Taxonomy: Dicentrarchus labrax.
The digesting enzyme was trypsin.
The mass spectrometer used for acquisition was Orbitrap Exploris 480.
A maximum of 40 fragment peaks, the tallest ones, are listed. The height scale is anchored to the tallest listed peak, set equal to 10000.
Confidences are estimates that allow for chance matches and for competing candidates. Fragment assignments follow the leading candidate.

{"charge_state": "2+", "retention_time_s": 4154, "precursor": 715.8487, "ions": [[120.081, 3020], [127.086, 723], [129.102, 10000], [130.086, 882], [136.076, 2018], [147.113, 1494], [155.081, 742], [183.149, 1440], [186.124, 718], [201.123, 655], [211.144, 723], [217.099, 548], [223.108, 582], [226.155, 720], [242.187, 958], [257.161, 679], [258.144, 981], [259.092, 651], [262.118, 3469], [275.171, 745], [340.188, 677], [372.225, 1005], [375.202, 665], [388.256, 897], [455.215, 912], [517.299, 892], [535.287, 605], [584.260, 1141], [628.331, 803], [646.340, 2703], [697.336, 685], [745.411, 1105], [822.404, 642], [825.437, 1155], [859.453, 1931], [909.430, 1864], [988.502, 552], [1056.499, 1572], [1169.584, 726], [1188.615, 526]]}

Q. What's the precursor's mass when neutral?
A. 1429.683 Da = 2 × (m/z − 1.00728).

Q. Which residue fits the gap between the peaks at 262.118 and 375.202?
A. The gap amounts to 113.084; the matching residue is leucine or isoleucine (L/I) at residue mass 113.084.

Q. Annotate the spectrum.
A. imm. F (120.081) | y1-H2O (129.102) | y1-NH3 (130.086) | imm. Y (136.076) | y1 (147.113) | y2-NH3 (201.123) | b2 (262.118) | y4 (372.225) | b3 (375.202) | y9(2+) (455.215) | y5 (535.287) | y8 (822.404) | y9 (909.430) | y10 (1056.499) | y11 (1169.584)

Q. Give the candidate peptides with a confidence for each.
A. {"FNLFSSEAYGPAK": "99%"}

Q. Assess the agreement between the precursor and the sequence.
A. Compared with the calculated m/z (715.8512), the error amounts to -3.4 ppm.

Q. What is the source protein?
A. Serotransferrin (A0A8C4EL87), residues 325 to 337; number of other genes with the same peptide: 5.

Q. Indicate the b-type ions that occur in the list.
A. b2 and b3.